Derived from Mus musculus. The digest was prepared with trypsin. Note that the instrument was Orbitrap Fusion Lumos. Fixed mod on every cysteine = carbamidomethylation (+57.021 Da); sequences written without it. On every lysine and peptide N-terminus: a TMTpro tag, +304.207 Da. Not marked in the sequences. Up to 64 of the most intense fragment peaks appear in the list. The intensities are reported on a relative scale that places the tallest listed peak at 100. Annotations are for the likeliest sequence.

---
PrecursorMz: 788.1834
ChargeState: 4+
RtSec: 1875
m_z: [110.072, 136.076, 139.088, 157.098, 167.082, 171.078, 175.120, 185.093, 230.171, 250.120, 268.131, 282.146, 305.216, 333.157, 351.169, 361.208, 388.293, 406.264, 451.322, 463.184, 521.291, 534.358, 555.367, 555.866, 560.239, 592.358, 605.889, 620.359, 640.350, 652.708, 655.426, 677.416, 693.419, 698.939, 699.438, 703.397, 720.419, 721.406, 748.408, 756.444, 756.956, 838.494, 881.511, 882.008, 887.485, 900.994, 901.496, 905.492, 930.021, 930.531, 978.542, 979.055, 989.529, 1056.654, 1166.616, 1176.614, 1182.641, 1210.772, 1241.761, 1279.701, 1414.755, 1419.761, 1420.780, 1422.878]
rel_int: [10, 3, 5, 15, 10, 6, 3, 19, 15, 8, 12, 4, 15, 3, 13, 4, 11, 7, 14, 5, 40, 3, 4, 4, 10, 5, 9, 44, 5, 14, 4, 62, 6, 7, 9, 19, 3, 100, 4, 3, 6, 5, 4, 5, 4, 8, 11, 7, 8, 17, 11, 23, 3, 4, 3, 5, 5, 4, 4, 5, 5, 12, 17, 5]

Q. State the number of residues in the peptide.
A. Residue count: 21.

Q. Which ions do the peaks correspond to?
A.
451.322: y1 +K
677.416: y3 +PE
555.367: y4²⁺ +K
1210.772: y5 +T
605.889: y5²⁺
655.426: y6²⁺ +V
698.939: y7²⁺ +S
756.444: y8²⁺ +D
881.511: y10²⁺ +SY
930.021: y11²⁺ +P
978.542: y12²⁺ +P
652.708: y12³⁺
1166.616: y16²⁺
406.264: b1 +T
521.291: b2 +D
620.359: b3 +V
721.406: b4 +T
905.492: b6 +PS
703.397: b4-H2O
887.485: b6-H2O
1176.614: b9-H2O
592.358: a3
157.098: PS-CO internal
167.082: PS-H2O internal
185.093: PS internal
282.146: SPP internal
463.184: PSYD internal
534.358: TK internal
560.239: PPSYD internal
136.076: imm Y
305.216: whole tag
555.866: y4²⁺ 13C
699.438: y7²⁺ 13C
882.008: y10²⁺ 13C
930.531: y11²⁺ 13C

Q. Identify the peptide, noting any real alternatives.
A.
1. TDVTPSTTSPPSYDSVTKPEK	99%

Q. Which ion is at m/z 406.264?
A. That's b1 at m/z 406.264, in other words the first residue (T), charge 1+.

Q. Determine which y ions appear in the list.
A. y1, y3, y4, y5, y6, y7, y8, y10, y11, y12 and y16.